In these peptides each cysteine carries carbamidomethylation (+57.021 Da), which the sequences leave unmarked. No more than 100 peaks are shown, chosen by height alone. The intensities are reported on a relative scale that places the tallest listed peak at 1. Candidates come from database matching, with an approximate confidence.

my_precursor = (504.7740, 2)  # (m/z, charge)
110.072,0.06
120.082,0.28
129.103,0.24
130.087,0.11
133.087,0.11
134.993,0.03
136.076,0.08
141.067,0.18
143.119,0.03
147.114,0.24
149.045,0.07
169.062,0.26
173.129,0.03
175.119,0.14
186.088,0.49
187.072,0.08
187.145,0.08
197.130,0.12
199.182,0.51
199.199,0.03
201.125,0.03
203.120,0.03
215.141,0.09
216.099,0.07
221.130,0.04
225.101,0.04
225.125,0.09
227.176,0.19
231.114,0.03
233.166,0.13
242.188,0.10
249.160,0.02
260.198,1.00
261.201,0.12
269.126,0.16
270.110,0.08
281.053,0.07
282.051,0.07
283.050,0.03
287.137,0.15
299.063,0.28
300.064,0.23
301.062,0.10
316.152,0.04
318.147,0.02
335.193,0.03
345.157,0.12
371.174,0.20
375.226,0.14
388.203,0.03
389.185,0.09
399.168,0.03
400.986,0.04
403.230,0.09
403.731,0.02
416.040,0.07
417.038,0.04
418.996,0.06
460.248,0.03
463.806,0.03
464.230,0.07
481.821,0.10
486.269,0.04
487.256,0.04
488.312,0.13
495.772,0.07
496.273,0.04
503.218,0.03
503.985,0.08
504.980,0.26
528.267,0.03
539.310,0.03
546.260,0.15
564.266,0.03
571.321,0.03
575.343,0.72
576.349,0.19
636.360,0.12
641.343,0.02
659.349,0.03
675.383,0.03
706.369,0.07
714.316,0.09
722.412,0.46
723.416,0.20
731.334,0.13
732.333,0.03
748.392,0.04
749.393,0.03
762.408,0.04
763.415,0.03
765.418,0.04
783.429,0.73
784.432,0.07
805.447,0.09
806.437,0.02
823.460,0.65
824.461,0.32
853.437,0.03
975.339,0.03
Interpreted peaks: 120.082 imm F, 129.103 y1-H2O, 130.087 y1-NH3, 147.114 y1, 169.062 b2-NH3, 173.129 internal SL-CO, 186.088 b2, 201.125 internal SL, 216.099 internal NT, 242.188 y2-H2O, 260.198 y2, 261.201 y2 13C, 269.126 b3-H2O, 270.110 b3-NH3, 287.137 b3, 316.152 internal SLD, 375.226 y3, 403.230 y7-H2O^2, 403.731 y7-H2O^2 13C, 460.248 y8-H2O^2, 488.312 y4, 495.772 precursor-H2O^2, 496.273 precursor-H2O^2 13C, 575.343 y5, 576.349 y5 13C, 722.412 y6, 723.416 y6 13C, 731.334 b7-H2O, 732.333 b7-H2O 13C, 805.447 y7-H2O, 806.437 y7-NH3, 823.460 y7, 824.461 y7 13C
Leading candidate: ANTFSLDLK
Posterior probability: 99%
Modifications: none | Calculated monoisotopic mass: 1007.5288 Da | Precursor mass error: +4.6 ppm | Matched intensity: 53% | Bond coverage: 7 of 8 | Taxon: Homo sapiens | Stretches of unproven order: A1-N2

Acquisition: The sample was obtained from Homo sapiens. Precursor fragmentation: HCD.